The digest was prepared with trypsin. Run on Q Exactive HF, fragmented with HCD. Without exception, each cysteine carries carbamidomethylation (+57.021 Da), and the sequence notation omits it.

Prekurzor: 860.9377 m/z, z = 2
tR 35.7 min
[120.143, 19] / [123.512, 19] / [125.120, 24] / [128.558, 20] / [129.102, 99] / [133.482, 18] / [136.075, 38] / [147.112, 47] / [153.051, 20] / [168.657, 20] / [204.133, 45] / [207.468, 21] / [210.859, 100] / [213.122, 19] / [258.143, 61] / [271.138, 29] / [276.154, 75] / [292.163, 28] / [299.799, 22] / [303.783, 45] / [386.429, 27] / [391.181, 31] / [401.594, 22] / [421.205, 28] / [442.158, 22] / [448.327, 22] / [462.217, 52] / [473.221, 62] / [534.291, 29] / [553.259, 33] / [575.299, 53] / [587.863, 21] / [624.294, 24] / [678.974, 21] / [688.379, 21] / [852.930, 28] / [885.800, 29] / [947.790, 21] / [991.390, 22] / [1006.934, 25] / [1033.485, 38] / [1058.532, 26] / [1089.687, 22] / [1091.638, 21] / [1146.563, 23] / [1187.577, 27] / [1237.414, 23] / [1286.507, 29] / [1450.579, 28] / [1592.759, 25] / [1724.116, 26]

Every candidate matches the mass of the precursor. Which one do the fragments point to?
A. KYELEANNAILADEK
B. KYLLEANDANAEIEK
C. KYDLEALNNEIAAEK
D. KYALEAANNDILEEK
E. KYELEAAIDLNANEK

A
Counting the matched b and y ions gives 14 for A, 4 for B, 4 for C, 4 for D and 8 for E.

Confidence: 99%
Peak annotations:
129.102	y1-H2O
136.075	imm. Y
147.112	y1
258.143	y2-H2O
276.154	y2
292.163	b2
391.181	y3
421.205	b3
462.217	y4
473.221	b8-NH3(2+)
534.291	b4
575.299	y5
688.379	y6
1033.485	b9
1058.532	y10
1146.563	b10
1187.577	y11
1592.759	y14